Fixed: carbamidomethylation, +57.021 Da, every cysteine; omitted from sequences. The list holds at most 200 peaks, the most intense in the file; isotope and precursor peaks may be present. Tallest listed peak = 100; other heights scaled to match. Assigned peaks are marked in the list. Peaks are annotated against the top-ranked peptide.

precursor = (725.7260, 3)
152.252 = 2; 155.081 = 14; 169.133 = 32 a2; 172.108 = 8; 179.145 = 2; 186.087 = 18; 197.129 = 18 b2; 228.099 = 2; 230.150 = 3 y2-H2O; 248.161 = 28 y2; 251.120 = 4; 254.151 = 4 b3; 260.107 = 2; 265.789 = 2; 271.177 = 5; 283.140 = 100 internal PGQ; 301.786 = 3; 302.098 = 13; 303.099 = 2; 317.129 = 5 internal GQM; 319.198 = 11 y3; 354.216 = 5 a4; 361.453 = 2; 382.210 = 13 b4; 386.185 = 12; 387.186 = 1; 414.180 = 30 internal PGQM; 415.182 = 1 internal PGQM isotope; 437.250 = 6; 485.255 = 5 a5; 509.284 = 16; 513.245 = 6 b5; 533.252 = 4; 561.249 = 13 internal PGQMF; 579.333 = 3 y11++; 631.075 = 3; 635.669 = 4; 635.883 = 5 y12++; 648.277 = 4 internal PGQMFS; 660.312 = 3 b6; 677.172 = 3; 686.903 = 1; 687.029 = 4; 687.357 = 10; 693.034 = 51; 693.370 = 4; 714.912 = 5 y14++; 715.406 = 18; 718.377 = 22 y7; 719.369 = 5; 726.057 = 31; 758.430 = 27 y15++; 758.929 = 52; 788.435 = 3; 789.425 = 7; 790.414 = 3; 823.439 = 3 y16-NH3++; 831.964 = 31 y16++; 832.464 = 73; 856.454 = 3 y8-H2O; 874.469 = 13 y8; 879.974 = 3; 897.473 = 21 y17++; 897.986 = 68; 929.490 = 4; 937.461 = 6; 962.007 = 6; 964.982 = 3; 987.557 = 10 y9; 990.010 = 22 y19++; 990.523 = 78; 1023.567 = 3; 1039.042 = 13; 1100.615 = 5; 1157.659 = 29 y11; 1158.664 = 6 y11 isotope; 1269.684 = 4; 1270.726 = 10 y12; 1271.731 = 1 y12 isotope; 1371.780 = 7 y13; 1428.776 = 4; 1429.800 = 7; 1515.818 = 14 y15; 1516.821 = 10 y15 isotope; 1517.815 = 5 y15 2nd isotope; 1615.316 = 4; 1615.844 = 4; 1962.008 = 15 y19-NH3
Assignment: VPGQMFSGTLGLLRPSSQATK
Chance of being right: 99%
PTMs: none
Elemental formula: C95H159N27O29S
Monoisotopic mass: 2174.1518 Da
Bond coverage: 14 of 20
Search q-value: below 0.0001
From protein: RNB domain-containing protein (SMACR_07544, A0A8S8ZWR5)
Residues: 580-600
Stretches of unproven order: V1-P2, G11-L12, P15-Q18, T20-K21

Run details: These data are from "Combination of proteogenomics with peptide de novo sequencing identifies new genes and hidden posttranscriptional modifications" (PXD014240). Taxonomy: Sordaria macrospora. Experimental condition: strain: R19027 (wild type); genotype: wild type; genome: PRJNA391581; material: mycelium; time: 7 days; medium: BMM liquid medium; method: trypsin digestion, pH 8. Peptides were produced with trypsin as the protease.